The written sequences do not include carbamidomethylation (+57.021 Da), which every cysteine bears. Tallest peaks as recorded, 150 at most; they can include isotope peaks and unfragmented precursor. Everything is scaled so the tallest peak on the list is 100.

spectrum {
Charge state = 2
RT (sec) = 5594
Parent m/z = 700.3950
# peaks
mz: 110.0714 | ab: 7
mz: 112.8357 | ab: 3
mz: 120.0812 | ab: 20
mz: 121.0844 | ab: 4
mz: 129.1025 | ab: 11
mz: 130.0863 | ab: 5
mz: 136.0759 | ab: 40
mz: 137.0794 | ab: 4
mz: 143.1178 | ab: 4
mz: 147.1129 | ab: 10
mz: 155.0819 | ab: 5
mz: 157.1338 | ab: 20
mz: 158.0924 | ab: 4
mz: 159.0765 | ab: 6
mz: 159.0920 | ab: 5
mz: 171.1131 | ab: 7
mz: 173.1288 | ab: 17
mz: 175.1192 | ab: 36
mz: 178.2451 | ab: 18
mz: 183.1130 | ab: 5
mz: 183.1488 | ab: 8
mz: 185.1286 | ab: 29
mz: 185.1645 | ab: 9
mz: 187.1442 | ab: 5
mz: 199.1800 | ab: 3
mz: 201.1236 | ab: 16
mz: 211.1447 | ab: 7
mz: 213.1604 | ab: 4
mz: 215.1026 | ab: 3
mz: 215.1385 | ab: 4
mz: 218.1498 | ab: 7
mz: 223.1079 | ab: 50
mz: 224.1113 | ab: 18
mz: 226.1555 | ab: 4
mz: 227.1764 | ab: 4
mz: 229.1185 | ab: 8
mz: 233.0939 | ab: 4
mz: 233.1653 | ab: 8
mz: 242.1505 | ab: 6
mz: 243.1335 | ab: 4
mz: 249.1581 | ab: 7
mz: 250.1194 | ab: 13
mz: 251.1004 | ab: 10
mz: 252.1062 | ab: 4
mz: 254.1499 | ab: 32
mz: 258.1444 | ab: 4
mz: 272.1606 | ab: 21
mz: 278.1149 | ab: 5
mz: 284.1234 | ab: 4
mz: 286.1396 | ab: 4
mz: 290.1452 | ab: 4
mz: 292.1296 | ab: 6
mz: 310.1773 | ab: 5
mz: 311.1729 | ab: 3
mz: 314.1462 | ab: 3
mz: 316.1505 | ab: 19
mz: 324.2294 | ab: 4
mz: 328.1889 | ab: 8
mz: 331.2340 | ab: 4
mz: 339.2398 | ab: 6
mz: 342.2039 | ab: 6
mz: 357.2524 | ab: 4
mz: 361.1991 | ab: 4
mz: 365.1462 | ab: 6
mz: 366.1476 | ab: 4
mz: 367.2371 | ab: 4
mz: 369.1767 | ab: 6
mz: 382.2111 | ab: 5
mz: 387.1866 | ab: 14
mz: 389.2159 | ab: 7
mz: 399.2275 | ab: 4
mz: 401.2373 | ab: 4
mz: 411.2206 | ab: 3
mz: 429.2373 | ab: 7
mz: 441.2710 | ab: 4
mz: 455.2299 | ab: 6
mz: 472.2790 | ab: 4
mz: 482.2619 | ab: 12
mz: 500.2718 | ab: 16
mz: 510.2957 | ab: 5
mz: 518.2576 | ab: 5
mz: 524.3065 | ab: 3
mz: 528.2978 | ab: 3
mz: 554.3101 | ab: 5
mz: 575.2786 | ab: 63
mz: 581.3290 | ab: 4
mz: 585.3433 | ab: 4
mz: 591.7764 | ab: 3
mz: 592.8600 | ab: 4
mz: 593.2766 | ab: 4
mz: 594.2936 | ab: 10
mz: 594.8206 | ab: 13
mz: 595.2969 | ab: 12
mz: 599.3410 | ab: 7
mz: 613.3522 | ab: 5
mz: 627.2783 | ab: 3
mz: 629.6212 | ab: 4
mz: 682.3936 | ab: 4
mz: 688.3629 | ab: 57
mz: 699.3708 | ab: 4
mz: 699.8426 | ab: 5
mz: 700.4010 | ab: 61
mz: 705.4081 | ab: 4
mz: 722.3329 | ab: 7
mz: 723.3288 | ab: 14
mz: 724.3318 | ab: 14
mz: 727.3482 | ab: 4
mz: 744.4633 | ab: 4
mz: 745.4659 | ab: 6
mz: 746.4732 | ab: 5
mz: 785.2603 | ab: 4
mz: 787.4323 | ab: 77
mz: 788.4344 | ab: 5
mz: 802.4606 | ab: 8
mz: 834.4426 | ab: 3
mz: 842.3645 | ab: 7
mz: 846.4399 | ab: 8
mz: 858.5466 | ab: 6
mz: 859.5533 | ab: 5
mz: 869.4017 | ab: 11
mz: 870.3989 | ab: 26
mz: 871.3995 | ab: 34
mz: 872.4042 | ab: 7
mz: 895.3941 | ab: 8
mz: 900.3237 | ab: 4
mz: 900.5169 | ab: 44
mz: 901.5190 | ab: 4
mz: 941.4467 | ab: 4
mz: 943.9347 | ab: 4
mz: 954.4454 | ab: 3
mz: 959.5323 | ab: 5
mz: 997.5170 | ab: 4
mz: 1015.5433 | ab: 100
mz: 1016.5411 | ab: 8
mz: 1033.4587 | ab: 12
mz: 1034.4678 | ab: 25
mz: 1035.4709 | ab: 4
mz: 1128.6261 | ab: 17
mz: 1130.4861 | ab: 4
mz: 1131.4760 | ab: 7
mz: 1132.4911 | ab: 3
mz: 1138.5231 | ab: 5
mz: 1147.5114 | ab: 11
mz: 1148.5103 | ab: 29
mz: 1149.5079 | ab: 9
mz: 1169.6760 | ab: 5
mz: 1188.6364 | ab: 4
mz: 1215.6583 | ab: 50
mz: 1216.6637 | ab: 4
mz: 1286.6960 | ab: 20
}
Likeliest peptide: IASIDIVLGEVDR [99%]
Modified residues: none | Molecular formula: C61H106N16O21 | Backbone bonds with an ion: 12 of 12 | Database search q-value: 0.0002
Annotated peaks:
- 175.1192: y1
- 290.1452: y2
- 389.2159: y3
- 518.2576: y4
- 575.2786: y5
- 688.3629: y6
- 787.4323: y7
- 900.5169: y8
- 1015.5433: y9
- 1128.6261: y10
- 1215.6583: y11
- 1286.6960: y12
- 185.1286: b2
- 272.1606: b3
- 500.2718: b5
- 613.3522: b6
- 158.0924: y1-17
- 254.1499: b3-18
- 367.2371: b4-18
- 482.2619: b5-18
- 157.1338: a2
- 472.2790: a5
- 143.1178: internal LG-28
- 159.0765: internal AS
- 171.1131: internal LG
- 173.1288: internal SI-28
- 183.1130: internal SI-18
- 185.1645: internal IV-28
- 201.1236: internal SI
- 213.1604: internal IV
- 215.1026: internal VD
- 229.1185: internal ID
- 286.1396: internal GEV
- 316.1505: internal SID
- 328.1889: internal DIV
- 342.2039: internal IDI
- 387.1866: internal ASID
- 399.2275: internal VLGE
- 429.2373: internal SIDI
- 441.2710: internal IDIV
- 788.4344: y7 isotope
- 901.5190: y8 isotope
- 1016.5411: y9 isotope
- 1216.6637: y11 isotope

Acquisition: The origin of the sample is Moorella thermoacetica ATCC 39073. The sample: strain: ATCC 39073. Proteins were digested with trypsin. Recorded with HCD fragmentation (instrument: Orbitrap Fusion Lumos).